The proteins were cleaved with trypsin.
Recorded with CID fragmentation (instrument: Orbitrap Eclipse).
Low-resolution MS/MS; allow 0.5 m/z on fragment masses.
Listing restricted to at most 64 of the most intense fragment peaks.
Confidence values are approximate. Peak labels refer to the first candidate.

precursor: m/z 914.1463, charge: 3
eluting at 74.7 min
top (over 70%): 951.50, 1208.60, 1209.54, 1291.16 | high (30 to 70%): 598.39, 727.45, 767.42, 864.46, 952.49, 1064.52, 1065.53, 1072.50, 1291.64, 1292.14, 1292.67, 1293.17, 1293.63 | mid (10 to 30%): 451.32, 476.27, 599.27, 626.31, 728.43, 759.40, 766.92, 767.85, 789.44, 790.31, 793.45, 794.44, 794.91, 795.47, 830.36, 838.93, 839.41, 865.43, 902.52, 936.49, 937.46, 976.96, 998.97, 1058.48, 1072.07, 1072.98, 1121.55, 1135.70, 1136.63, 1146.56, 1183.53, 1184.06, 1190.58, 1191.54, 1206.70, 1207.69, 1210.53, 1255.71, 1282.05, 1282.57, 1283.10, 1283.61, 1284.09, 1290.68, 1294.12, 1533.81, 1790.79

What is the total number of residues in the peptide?
A total of 19 residues.

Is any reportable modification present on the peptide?
Yes. To be listed: a TMTpro tag on the N-terminus and a TMTpro tag on K19.

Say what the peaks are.
y1 +K(+304.21) 451.32; y2 +F 598.39; y3 +E 727.45; y4 +H 864.46; y5 +S 951.50; y5++ 476.27; y7 +AI 1135.70; y8 +A 1206.70; y11++ +PQT 767.42; y15++ 976.96; y16++ +Y 1058.48; y18++ +SY 1183.53; b3 +(+304.21)-ASY 626.31; b4 +Y 789.44; b5 +F 936.49; b7 +QG 1121.55; b8 +S 1208.60; b17++ 1072.50; y9-NH3 1290.68; b8-H2O 1190.58; b8-NH3 1191.54; y13++ or b13++ 838.93; b16-NH3++ or b16-H2O++ 998.97; b6 or y6 1064.52; y2 isotope 599.27; y3 isotope 728.43; b4 isotope 790.31; y4 isotope 865.43; b5 isotope 937.46; y5 isotope 952.49; y7 isotope 1136.63; y8 isotope 1207.69; b8 isotope 1209.54

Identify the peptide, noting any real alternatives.
(+304.21)-ASYYFQGSPQTAAISHEFK(+304.21)
Assignment confidence: near certain
Could also be: -

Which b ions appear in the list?
b3, b4, b5, b7, b8 and b17.

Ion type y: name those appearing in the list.
y1, y2, y3, y4, y5, y7, y8, y11, y15, y16 and y18.